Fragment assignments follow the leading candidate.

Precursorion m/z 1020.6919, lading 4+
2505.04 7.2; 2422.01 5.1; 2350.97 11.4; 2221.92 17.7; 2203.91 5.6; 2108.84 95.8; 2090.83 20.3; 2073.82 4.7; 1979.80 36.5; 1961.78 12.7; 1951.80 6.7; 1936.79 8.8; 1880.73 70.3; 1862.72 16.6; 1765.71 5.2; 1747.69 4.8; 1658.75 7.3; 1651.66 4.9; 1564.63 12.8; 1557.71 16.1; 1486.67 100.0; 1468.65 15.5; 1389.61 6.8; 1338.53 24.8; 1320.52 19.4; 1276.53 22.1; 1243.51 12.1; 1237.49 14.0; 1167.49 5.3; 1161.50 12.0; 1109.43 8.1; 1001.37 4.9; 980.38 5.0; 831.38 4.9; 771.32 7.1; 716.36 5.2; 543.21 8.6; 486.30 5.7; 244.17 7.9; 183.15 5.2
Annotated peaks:
y2 +PK: 244.17
y4 +NK: 486.30
y6 +DD: 716.36
y7 +D: 831.38
y10 +DNT: 1161.50
y11 +D: 1276.53
y12 +I: 1389.61
y13 +P: 1486.67
y14 +A: 1557.71
y15 +T: 1658.75
b11: 980.38
b12 +E: 1109.43
b13 +Q: 1237.49
b14 +T: 1338.53
b16 +PE: 1564.63
b17 +S: 1651.66
b18 +N: 1765.71
b19 +D: 1880.73
b20 +V: 1979.80
b21 +E: 2108.84
b22 +I: 2221.92
b23 +E: 2350.97
b24 +A: 2422.01
y13-H2O: 1468.65
b14-H2O: 1320.52
b18-H2O: 1747.69
b19-H2O: 1862.72
b20-H2O: 1961.78
b21-H2O: 2090.83
b22-H2O: 2203.91
b25-H2O: 2505.04
a20: 1951.80
int(PESND): 543.21
Matches:
* GN[Deamidated]GSSSHGSAHEQTPESNDVEIEATAPIDDNTDDDNKPK (confidence 85%)
Modified residues: deamidation on N2
Chemical formula: C163H251N49O74
Monoisotopic mass: 4078.7384 Da
Mass error: +0.0 ppm
Intensity explained: 93%
Cleavages seen: 22 of 38
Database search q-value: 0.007
Protein's organism: Saccharomyces cerevisiae
Precursor neutral mass: 4078.738 Da
Residues the ladder does not order: G1-H11, P15-E16, D30-T32, N36-K37, P38-K39

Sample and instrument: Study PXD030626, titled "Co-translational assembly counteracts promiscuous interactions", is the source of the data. The sample derives from Saccharomyces cerevisiae. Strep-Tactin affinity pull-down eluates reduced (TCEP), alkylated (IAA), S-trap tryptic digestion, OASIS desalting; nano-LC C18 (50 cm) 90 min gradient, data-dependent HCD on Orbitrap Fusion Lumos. Digestion protease: trypsin. Tandem mass spectra were obtained on Orbitrap Fusion Lumos. The peak lists were processed by MaxQuant, which moves fragments of known charge to their 1+ m/z.